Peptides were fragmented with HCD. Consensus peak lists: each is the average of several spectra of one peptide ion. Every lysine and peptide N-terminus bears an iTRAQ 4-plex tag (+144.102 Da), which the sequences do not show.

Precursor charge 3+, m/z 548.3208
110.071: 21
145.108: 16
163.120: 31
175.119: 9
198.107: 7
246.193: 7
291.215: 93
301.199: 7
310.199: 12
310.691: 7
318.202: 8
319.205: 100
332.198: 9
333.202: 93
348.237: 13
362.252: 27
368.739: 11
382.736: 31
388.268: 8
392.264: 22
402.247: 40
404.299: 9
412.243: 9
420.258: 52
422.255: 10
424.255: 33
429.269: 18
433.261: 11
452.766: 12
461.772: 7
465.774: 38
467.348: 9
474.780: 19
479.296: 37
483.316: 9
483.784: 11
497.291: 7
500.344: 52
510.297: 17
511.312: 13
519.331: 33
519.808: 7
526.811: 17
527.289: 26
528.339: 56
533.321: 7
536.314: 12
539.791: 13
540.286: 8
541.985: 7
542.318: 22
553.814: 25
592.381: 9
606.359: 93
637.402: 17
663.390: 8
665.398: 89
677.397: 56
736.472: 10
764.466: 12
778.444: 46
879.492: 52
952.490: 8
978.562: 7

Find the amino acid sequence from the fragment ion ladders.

Precursor m/z 548.3208 at 3+ works out to 1641.941 Da neutral mass.

Reading the y ions from the C-terminus, with water plus a proton (19.018) as the start:
y1 291.215: +272.197 = K(+144.10)
y2 420.258: +129.043 = E
y3 519.331: +99.073 = V
y4 606.359: +87.028 = S
y5 677.397: +71.038 = A
y6 778.444: +101.047 = T
y7 879.492: +101.048 = T
y8 978.562: +99.070 = V
Step from the last y ion to MH+: 664.39 = an unresolved gap

The b ions, taken from the N-terminus, build up from a proton (1.007):
b ion 429.269: +428.262 = a gap, perhaps Q + R, after taking off the terminal +144.10
b ion 528.339: +99.070 = V
b ion 665.398: +137.059 = H
b ion 764.466: +99.068 = V

Combined: [gap 428.262]VHVTTASVEK. These steps give only the mass of each gap.

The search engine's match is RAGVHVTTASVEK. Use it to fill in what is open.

The gap of 428.262 is (+144.10)-RAG, calculated 428.262.
The peptide's calculated mass is 1641.941 Da.

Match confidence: 99%
Peaks accounted for: immonium H = 110.07, cleaved tag = 145.11, y1 = 291.22, b5^2 = 333.20, b6^2 = 382.74, y2-18 = 402.25, b3-17 = 412.24, y2 = 420.26, b7-18^2 = 424.26, b3 = 429.27, b7^2 = 433.26, b8-18^2 = 474.78, b8^2 = 483.78, a4 = 500.34, b9-18^2 = 510.30, b4-17 = 511.31, y3 = 519.33, b4 = 528.34, p-18^3 = 542.32, b10-18^2 = 553.81, y4 = 606.36, a5 = 637.40, b5 = 665.40, y5 = 677.40, a6 = 736.47, b6 = 764.47, y6 = 778.44, y7 = 879.49, y8 = 978.56